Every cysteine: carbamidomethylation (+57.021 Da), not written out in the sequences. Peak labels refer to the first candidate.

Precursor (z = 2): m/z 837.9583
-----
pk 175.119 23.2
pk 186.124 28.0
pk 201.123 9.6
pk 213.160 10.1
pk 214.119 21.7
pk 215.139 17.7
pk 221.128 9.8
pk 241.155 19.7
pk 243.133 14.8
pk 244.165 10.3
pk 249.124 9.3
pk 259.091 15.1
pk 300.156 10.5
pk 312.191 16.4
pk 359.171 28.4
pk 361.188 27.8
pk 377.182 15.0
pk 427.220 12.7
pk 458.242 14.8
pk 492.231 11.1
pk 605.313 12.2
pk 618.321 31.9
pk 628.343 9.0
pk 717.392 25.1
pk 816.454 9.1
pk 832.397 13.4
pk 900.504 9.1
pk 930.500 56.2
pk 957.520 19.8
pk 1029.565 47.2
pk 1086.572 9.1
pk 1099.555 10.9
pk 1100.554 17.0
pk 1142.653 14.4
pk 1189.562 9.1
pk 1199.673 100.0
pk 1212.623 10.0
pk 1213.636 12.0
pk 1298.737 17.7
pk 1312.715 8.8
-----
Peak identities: 175.119 y1, 618.321 y6, 717.392 y7, 816.454 y8, 930.500 y9, 1029.565 y10, 1142.653 y11, 1199.673 y12, 1298.737 y13, 377.182 b4, 359.171 b4-H2O, 458.242 b5-H2O, 628.343 b7-H2O, 186.124 int(VN-CO), 201.123 int(TV), 213.160 int(LV), 214.119 int(VN), 221.128 int(FT-CO), 249.124 int(FT), 300.156 int(AID)
First choice: GAFTVGLVNVVGSAIDR
Confidence: very strong, 99%
Other candidates: n/a
Mods: none; Molecular formula: C74H123N21O23; Calculated monoisotopic mass: 1673.9101 Da; Mass error: -4.8 ppm; Explained intensity: 64%; Order not fixed by the main ion series: G1-T4, G12-D16

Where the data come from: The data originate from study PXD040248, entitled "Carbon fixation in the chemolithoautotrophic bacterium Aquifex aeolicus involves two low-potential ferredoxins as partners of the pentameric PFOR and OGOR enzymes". In terms of species, the sample is from Aquifex aeolicus. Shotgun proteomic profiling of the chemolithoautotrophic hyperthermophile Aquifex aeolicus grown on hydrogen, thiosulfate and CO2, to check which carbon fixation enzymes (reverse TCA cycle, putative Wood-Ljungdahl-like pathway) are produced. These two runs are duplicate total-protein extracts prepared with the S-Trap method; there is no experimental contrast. Experimental condition: strain: VF5; material: cells; medium: SME mineral medium with thiosulfate under H2/CO2; time: late exponential phase; extract: total protein extract (5% SDS), S-Trap digestion. Peptides were generated by digestion with trypsin. The peptide ions were fragmented by HCD; the mass spectrometer was Q Exactive.